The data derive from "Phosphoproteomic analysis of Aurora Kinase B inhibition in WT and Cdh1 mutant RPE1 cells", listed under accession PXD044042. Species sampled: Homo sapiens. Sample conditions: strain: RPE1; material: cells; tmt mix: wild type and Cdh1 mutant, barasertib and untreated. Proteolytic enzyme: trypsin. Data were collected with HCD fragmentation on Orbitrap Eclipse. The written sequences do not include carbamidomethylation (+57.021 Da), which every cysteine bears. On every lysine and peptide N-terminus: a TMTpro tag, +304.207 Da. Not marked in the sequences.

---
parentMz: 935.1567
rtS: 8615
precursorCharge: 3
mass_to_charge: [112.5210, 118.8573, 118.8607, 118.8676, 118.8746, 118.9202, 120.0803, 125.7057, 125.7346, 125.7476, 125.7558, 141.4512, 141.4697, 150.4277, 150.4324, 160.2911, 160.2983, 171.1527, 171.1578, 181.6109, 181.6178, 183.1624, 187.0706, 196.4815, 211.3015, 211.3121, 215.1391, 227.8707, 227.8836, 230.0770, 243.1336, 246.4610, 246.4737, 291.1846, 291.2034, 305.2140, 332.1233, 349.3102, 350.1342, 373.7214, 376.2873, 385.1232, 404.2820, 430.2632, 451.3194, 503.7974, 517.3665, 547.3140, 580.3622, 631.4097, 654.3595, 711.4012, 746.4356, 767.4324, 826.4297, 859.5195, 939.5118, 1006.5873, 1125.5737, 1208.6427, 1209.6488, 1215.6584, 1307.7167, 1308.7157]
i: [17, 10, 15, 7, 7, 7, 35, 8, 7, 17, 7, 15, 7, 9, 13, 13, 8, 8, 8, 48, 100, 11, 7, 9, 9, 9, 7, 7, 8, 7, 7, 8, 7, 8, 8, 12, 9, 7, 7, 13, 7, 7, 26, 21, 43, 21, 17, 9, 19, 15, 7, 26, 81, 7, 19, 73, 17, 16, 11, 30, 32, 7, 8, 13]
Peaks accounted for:
451.3194 y1
580.3622 y2
711.4012 y3
826.4297 y4
939.5118 y5
1125.5737 y7
404.2820 b1
517.3665 b2
631.4097 b3
746.4356 b4
859.5195 b5
1006.5873 b6
1208.6427 b8
1307.7167 b9
376.2873 a1
187.0706 internal-EG
215.1391 internal-LE-CO
230.0770 internal-ND
243.1336 internal-LE
332.1233 internal-FSD-H2O
350.1342 internal-FSD
120.0803 Imm-F
305.2140 cleaved tag
1209.6488 b8 isotope
Candidate: VINDLFSDVLEEGELDMEK
P(correct): 0.99
Precursor error: -0.4 ppm
Bonds covered: 14 of 18
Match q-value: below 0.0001
Neutral mass: 2802.448 Da